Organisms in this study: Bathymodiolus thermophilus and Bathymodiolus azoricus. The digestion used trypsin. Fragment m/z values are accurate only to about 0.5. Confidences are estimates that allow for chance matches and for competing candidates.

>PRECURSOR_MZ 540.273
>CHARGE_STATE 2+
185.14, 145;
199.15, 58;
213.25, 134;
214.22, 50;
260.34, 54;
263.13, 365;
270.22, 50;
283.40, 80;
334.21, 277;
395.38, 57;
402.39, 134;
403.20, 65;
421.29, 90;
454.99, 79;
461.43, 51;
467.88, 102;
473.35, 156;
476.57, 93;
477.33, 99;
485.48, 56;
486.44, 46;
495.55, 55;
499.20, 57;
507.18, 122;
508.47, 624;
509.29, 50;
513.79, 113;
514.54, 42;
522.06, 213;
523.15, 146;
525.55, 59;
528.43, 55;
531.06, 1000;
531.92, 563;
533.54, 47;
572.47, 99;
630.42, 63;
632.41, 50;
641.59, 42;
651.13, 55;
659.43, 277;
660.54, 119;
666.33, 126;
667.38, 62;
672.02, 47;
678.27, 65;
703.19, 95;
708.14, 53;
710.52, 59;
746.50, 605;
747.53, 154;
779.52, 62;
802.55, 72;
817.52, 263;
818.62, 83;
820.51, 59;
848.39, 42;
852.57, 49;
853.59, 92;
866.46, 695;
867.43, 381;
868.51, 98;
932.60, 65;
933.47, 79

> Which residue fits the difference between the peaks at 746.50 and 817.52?
A gap of 71.02 fits alanine (A), residue mass 71.04.

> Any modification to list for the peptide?
Yes. Reportable: oxidation on M1.

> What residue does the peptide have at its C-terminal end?
K, lysine.

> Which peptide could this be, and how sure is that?
- M[+15.9949]DASSVAAAIK | very high, 99%

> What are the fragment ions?
y2+	260.34
b2+	263.13
b3+	334.21
y4+	402.39
b4+	421.29
y5+	473.35
parent-H2O++	531.06
y6+	572.47
y7+	659.43
y7+ iso1	660.54
b7+	678.27
y8+	746.50
y8+ iso1	747.53
y9+	817.52
y9+ iso1	818.62
b9+	820.51
y10+	932.60
b10+	933.47

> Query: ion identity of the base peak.
For m/z 531.06, the assignment is parent-H2O++: the whole peptide after loss of water.

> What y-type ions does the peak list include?
y2, y4, y5, y6, y7, y8, y9 and y10.